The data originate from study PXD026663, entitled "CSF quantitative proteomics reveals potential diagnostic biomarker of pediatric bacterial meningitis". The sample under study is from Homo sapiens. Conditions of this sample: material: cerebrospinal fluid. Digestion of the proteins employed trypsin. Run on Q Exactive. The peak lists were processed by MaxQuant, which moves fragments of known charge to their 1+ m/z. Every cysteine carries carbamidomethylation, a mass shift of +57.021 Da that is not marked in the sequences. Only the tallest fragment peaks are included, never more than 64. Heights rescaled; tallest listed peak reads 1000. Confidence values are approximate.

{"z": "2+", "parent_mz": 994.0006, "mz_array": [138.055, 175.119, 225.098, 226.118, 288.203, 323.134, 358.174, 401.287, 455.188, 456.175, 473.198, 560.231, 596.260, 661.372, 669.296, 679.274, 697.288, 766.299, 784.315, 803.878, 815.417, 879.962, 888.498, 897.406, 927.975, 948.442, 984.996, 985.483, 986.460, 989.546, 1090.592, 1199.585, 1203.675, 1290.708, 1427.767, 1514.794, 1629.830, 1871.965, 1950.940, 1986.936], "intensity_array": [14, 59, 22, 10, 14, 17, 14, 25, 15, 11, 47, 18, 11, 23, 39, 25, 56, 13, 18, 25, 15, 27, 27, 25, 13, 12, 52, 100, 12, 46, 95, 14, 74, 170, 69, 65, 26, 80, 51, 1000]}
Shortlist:
#1 N[Deamidated]NKDSHSLTTNIMEILR: 75%
#2 NN[Deamidated]KDSHSLTTNIMEILR: 20%
These differ only in where the modification sits.
Protein match: Fibrinogen alpha chain (FGA, P02671)
Residues: 98-114
Protein's organism: Homo sapiens
Labelled peaks (top candidate):
- 175.119: y1
- 225.098: int SH
- 288.203: y2
- 358.174: b3
- 401.287: y3
- 455.188: b4-H2O
- 456.175: b4-NH3
- 473.198: b4
- 560.231: b5
- 661.372: y5
- 669.296: a6
- 679.274: b6-H2O
- 697.288: b6
- 784.315: b7
- 815.417: y14^2
- 888.498: y7
- 897.406: b8
- 927.975: y16-NH3^2
- 984.996: prec-H2O^2
- 985.483: prec-NH3^2
- 989.546: y8
- 1090.592: y9
- 1203.675: y10
- 1290.708: y11
- 1427.767: y12
- 1514.794: y13
- 1629.830: y14
- 1871.965: y16